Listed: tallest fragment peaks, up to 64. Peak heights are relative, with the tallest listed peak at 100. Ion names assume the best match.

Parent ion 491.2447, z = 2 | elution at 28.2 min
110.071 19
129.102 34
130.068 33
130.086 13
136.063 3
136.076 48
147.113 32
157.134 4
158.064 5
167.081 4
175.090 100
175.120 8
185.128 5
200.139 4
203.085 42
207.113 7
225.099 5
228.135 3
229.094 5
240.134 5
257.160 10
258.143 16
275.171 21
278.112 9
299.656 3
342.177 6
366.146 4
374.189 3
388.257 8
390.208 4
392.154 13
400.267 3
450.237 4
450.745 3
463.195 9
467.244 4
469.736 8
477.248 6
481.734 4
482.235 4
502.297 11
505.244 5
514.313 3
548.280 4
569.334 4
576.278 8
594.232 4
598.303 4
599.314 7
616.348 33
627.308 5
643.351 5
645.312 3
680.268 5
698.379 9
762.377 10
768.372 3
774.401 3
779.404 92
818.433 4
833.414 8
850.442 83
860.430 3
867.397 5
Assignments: 147.113 is y1 +K | 275.171 is y2 +Q | 388.257 is y3 +I | 502.297 is y4 +N | 779.404 is y6 +YN | 390.208 is y6++ | 850.442 is y7 +A | 203.085 is b2 +MA | 366.146 is b3 +Y | 594.232 is b5 +NN | 129.102 is y1-H2O | 130.086 is y1-NH3 | 257.160 is y2-H2O | 258.143 is y2-NH3 | 599.314 is y5-NH3 | 762.377 is y6-NH3 | 833.414 is y7-NH3 | 175.090 is a2 | 482.235 is p-H2O++ | 200.139 is internal NI-CO | 228.135 is internal NI | 229.094 is internal NN | 278.112 is internal YN | 342.177 is internal NNI | 392.154 is internal YNN | 463.195 is internal AYNN | 136.076 is immonium Y
Candidate peptides:
1. MAYNNIQK, 99%
PTMs: none | Formula: C42H68N12O13S | Monoisotopic mass: 980.4750 Da | Error: -0.1 ppm | Intensity explained: 71% | Backbone bonds with an ion: 7 of 7 | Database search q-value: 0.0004 | Protein match: Torsin-1A-interacting protein 1 (Tor1aip1, Q5PQX1) | Position in protein: 302-309 | Taxon: Rattus norvegicus | Order not shown by the fragments: none

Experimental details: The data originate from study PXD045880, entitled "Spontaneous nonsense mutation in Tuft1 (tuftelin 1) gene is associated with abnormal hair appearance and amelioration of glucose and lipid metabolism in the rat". The sample is from Rattus norvegicus. Conditions of this sample: strain: BXH6 recombinant inbred; material: liver; genotype: Tuft1 nonsense mutant. Proteolytic enzyme: trypsin. Fragmentation: HCD; instrument: Orbitrap Exploris 480.